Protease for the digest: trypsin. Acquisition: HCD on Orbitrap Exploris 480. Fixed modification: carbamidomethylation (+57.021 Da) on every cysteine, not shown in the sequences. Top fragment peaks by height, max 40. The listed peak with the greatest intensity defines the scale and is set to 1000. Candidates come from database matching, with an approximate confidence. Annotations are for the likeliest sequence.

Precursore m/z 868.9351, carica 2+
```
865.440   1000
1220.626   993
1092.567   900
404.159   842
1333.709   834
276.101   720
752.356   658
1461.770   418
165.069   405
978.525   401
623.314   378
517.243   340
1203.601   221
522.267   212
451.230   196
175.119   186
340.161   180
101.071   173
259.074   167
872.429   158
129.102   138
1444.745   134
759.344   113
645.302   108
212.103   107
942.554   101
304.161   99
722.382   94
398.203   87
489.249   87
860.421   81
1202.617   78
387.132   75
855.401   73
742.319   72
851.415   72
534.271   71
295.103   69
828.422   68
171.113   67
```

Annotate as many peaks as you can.
175.119: y1, 304.161: y2, 451.230: y3, 522.267: y4, 623.314: y5, 752.356: y6, 865.440: y7, 978.525: y8, 1092.567: y9, 1220.626: y10, 1333.709: y11, 1461.770: y12, 276.101: b2, 404.159: b3, 517.243: b4, 645.302: b5, 759.344: b6, 872.429: b7, 1202.617: y10-H2O, 1203.601: y10-NH3, 1444.745: y12-NH3, 722.382: y12-H2O++, 212.103: b2-CH4SO, 259.074: b2-NH3, 340.161: b3-CH4SO, 387.132: b3-NH3, 742.319: b6-NH3, 855.401: b7-NH3, 489.249: a4, 860.421: precursor-NH3++, 101.071: Q immonium

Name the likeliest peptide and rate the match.
#1 M(ox)QQLQNIIETAFER | 99%

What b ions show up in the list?
b2, b3, b4, b5, b6 and b7.

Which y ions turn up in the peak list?
y1, y2, y3, y4, y5, y6, y7, y8, y9, y10, y11 and y12.

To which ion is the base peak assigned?
The m/z 865.440 peak is y7, meaning the last 7 residues (IETAFER), charge 1+.